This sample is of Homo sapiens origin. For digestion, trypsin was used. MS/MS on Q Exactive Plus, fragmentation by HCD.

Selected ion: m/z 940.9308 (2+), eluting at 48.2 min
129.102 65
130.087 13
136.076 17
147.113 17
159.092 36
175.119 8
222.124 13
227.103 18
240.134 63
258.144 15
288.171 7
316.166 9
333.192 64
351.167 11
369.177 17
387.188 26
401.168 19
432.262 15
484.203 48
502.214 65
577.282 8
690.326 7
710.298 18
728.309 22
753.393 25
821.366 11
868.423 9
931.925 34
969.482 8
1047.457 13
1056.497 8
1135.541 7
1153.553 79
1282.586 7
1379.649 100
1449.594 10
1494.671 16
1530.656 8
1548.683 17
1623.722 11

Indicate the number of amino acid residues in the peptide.
Length: 16 residues.

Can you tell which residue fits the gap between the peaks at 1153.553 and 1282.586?
For a gap of 129.033, the match is glutamate (E), with residue mass 129.043.

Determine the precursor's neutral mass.
The expression (m/z − 1.00728) × 2 evaluates to 1879.847 Da.

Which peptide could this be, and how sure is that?
EKEDPEPSTDGTYVWK (prob. 0.99)

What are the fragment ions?
y12+ at 1379.65; y10+ at 1153.55; b4+ at 502.21; y1-H2O+ at 129.10; y2+ at 333.19; b2-H2O+ at 240.13; b4-H2O+ at 484.20; imm. W at 159.09; parent-H2O++ at 931.93; b3+ at 387.19; y6+ at 753.39; b6+ at 728.31; int(PSTD) at 401.17; b6-H2O+ at 710.30; int(PE) at 227.10; b3-H2O+ at 369.18; imm. Y at 136.08; y1+ at 147.11; b14+ at 1548.68; y13+ at 1494.67; y3+ at 432.26; b2+ at 258.14; y1-NH3+ at 130.09; y14+ at 1623.72; b13+ at 1449.59; y2-NH3+ at 316.17; y7+ at 868.42; y10++ at 577.28; b14-H2O+ at 1530.66; y9+ at 1056.50; y8+ at 969.48; y11+ at 1282.59; y12++ at 690.33; y10-H2O+ at 1135.54

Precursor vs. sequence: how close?
Error -0.3 ppm vs. calculated m/z 940.9311.